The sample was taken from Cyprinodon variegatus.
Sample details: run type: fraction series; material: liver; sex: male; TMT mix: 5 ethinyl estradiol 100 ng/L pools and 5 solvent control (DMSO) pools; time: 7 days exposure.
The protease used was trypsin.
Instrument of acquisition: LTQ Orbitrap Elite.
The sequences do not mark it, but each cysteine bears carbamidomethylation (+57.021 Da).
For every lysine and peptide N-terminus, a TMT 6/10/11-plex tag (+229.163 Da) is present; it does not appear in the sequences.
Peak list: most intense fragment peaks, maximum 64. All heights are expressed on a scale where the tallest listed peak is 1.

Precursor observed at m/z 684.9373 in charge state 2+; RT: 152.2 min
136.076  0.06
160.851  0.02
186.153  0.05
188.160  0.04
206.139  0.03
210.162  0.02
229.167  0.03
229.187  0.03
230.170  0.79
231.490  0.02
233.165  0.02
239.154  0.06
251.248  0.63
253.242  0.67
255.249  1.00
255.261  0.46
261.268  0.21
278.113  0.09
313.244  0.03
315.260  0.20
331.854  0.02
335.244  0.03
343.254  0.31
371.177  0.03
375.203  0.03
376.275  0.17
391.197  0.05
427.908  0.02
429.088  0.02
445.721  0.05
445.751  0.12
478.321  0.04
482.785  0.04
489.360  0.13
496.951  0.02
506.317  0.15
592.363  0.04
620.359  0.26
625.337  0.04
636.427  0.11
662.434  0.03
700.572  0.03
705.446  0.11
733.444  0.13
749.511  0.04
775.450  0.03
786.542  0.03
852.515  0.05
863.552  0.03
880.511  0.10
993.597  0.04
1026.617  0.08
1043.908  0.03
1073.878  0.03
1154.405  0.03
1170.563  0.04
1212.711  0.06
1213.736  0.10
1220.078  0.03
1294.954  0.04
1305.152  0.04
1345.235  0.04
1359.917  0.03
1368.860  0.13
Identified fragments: 376.275: y1 +K; 489.360: y2 +I; 636.427: y3 +F; 749.511: y4 +L; 863.552: y5 +N; 1026.617: y6 +Y; 343.254: b1 +L; 506.317: b2 +Y; 620.359: b3 +N; 733.444: b4 +L; 880.511: b5 +F; 993.597: b6 +I; 315.260: a1; 478.321: a2; 592.363: a3; 705.446: a4; 852.515: a5; 1368.860: p; 375.203: internal-NLF; 391.197: internal-YNL; 136.076: Imm-Y; 230.170: intact tag
Top hit: LYNLFIK
Estimated probability: 99%
PTMs: only the fixed ones; Monoisotopic mass: 1367.8583 Da; Intensity explained: 41%; Cleavages seen: 6 of 6; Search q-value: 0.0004; Observed mass: 1367.860 Da; Stretches of unproven order: none